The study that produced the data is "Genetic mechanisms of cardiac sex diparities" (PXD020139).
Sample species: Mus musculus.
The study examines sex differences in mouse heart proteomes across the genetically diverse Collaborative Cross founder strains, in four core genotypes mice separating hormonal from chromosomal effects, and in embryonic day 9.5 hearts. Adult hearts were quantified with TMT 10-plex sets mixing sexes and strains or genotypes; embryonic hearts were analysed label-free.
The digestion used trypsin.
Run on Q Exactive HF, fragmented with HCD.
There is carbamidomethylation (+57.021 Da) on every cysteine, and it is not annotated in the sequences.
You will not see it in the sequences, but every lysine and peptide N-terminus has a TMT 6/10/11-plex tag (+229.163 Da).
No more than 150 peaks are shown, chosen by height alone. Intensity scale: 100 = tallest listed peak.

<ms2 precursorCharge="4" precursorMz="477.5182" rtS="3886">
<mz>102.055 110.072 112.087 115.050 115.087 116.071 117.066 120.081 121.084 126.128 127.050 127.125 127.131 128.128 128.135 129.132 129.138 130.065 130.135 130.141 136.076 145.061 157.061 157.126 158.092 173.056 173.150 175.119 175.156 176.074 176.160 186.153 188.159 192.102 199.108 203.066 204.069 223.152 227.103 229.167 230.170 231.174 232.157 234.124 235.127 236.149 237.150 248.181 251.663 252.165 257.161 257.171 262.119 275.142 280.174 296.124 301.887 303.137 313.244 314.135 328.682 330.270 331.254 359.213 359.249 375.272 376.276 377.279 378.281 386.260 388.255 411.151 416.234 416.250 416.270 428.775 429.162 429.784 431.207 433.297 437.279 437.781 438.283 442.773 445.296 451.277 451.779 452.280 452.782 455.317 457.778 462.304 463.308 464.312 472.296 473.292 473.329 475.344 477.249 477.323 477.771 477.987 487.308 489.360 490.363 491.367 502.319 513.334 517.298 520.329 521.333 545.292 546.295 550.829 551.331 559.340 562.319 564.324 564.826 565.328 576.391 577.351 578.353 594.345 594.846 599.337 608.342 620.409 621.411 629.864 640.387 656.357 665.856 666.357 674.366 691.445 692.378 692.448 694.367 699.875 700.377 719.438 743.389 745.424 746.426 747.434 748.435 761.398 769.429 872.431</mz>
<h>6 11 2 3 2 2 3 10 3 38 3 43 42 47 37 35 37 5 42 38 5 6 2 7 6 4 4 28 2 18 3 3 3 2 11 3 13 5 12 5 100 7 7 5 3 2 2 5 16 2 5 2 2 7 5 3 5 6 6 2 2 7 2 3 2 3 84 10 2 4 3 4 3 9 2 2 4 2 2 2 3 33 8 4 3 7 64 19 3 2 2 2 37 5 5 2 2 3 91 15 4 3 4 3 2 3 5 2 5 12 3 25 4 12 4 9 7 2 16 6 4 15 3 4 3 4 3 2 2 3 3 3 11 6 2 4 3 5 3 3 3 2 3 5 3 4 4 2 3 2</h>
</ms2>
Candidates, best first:
  WEKPESDGGSK, probability 99%
Mods: only the fixed ones | Chemical formula: C76[13C]12H138N17[15N]3O26 | Calculated mass: 1906.0405 Da | Share of listed intensity explained: 65% | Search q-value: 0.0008 | Source protein: Titin (Ttn, A2ASS6) | Residues: 27105-27115 | Species: Mus musculus | Residues the ladder does not order: P4-E5
Peak annotations: intact tag at 230.170 | y1 at 376.276 | b3++ at 451.779 | tag reporter at 128.128 | tag reporter at 127.125 | tag reporter at 127.131 | tag reporter at 130.135 | tag reporter at 126.128 | tag reporter at 130.141 | y2 at 463.308 | tag reporter at 128.135 | tag reporter at 129.138 | tag reporter at 129.132 | b2 at 545.292 | b3++ M+1 at 452.280 | b5++ at 564.826 | y3-H2O++ at 251.663 | y4 at 577.351 | int. PE at 227.103 | y3 at 520.329 | b7++ at 665.856 | int. PE-CO at 199.108 | y1 M+1 at 377.279 | b1 at 416.250 | y4-H2O at 559.340 | intact tag M+1 at 231.174 | y2++ at 232.157 | b5++ M+1 at 565.328 | b7++ M+1 at 666.357 | imm. E at 102.055 | int. GS at 145.061 | y2 M+1 at 464.312 | y2-H2O++ at 223.152 | y3-H2O at 502.319 | y4-H2O++ at 280.174 | a2 at 517.298 | b2 M+1 at 546.295 | int. EK at 487.308 | b6-H2O++ at 599.337 | int. PESD at 429.162 | b3-H2O++ at 442.773 | int. DG at 173.056 | int. PES-H2O at 296.124 | a1 at 388.255 | int. GS-H2O at 127.050 | y3 M+1 at 521.333 | y2-H2O at 445.296 | b3++ M+2 at 452.782 | int. GG at 115.050 | b6++ at 608.342 | y5 at 692.378 | b8++ at 694.367 | int. SD at 203.066 | int. GS-CO at 117.066 | y4 M+1 at 578.353 | int. PES at 314.135 | int. KP at 455.317 | y3-H2O++ M+1 at 252.165 | y1 M+2 at 378.281 | y5-H2O at 674.366 | y1-NH3 at 359.249 | y6-H2O at 761.398